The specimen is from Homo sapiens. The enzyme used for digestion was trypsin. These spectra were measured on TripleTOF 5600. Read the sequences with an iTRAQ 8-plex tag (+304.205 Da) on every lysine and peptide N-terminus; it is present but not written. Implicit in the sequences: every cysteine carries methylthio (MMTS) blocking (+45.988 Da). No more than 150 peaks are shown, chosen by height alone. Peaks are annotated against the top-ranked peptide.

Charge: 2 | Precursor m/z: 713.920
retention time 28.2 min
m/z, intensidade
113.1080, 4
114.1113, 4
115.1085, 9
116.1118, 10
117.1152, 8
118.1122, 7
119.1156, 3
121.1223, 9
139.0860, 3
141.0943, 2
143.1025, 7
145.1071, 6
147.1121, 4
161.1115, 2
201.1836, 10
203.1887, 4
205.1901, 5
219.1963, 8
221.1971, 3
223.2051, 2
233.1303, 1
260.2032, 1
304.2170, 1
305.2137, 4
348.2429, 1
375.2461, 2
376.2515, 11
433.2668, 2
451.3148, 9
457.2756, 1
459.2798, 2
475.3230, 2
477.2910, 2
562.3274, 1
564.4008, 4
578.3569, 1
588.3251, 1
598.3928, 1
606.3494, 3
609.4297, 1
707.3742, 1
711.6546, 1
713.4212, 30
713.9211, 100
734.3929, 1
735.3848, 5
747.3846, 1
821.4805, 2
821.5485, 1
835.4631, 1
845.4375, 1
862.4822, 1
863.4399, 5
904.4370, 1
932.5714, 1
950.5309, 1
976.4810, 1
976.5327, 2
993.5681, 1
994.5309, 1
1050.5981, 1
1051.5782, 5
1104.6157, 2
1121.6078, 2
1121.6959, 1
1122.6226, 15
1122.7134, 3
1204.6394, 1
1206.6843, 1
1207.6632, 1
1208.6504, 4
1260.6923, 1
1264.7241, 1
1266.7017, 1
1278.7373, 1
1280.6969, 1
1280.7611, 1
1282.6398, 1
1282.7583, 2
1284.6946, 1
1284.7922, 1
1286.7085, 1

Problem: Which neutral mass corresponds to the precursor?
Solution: Computed: 1425.825 Da. Method: (m/z − 1.00728) × 2.

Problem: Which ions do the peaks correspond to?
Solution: 113.1080 tag reporter, 114.1113 tag reporter, 115.1085 tag reporter, 116.1118 tag reporter, 117.1152 tag reporter, 118.1122 tag reporter, 119.1156 tag reporter, 121.1223 tag reporter, 305.2137 whole tag, 376.2515 b1, 451.3148 y1, 459.2798 b2-H2O, 477.2910 b2, 564.4008 y2, 588.3251 b3-H2O, 606.3494 b3, 713.9211 prec²⁺, 735.3848 b4, 845.4375 b5-H2O, 863.4399 b5, 950.5309 y5, 976.5327 b6, 1051.5782 y6

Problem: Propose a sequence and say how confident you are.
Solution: ATEEQLK [99%]

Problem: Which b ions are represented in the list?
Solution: b1, b2, b3, b4, b5 and b6.

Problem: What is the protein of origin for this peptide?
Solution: Cleavage stimulation factor subunit 2 (CSTF2, P33240), residues 27 to 33; number of other genes with the same peptide: 2.

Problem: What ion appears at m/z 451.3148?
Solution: m/z: 451.3148 | Ion: y1 | Description: the last residue (K), charge 1+

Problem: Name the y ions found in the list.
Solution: y1, y2, y5 and y6.